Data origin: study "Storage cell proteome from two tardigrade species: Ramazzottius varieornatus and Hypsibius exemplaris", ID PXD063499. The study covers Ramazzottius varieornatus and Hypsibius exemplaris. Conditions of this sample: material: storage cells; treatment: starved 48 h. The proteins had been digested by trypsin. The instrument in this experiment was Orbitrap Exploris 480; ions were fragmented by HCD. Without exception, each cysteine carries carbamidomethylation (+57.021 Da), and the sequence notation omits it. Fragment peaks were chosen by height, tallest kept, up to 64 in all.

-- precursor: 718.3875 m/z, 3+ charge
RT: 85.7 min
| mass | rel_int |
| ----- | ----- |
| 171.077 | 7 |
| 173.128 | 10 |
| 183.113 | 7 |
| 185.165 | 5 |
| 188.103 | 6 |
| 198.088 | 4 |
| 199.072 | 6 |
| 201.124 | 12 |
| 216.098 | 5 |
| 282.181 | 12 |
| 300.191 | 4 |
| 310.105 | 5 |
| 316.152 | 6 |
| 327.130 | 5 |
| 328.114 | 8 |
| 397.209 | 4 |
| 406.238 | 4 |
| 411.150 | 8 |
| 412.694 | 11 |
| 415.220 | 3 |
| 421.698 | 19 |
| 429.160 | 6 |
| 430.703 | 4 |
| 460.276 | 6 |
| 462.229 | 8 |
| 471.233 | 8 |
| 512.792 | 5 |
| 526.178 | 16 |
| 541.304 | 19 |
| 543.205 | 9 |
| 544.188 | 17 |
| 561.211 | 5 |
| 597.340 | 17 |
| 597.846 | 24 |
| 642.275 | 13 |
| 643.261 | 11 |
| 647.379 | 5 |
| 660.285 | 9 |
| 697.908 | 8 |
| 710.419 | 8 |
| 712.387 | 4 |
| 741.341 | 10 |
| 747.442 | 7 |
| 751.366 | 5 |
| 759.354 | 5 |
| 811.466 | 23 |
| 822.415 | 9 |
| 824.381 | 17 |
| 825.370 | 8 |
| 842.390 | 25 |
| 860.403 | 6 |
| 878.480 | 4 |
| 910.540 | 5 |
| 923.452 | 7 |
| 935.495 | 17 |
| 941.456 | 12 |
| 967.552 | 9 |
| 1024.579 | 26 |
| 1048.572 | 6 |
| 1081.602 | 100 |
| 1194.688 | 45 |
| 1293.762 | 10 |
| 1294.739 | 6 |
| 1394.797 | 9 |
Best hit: QSETDVVTVIGGGVTLHEAIK
Probability: 99%
Modified residues: none | Precursor error: +1.4 ppm | Matched intensity: 76% | Bond coverage: 14 of 20 | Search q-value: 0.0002 | From protein: transketolase (RvY_05085-1, A0A1D1V0K1) | Residues: 508-528 | Observed mass: 2152.141 Da
Peak assignments: 173.128 is internal-VT-28 | 183.113 is internal-VT-18 | 188.103 is a2 | 198.088 is b2-18 | 199.072 is b2-17 | 201.124 is internal-VT | 216.098 is b2 | 282.181 is internal-VVT-18 | 300.191 is internal-VVT | 316.152 is internal-TDV | 327.130 is b3-18 | 328.114 is b3-17 | 406.238 is y7^2 | 415.220 is internal-TDVV | 429.160 is b4-17 | 460.276 is y4 | 512.792 is y10^2 | 541.304 is y11^2 | 543.205 is b5-18 | 544.188 is b5-17 | 561.211 is b5 | 597.340 is y5 | 597.846 is y12^2 | 642.275 is b6-18 | 643.261 is b6-17 | 647.379 is y13^2 | 660.285 is b6 | 697.908 is y14^2 | 710.419 is y6 | 712.387 is p-18^3 | 741.341 is b7-18 | 747.442 is y15^2 | 759.354 is b7 | 811.466 is y7 | 842.390 is b8-18 | 860.403 is b8 | 910.540 is y8 | 941.456 is b9-18 | 967.552 is y9 | 1024.579 is y10 | 1081.602 is y11 | 1194.688 is y12 | 1293.762 is y13 | 1394.797 is y14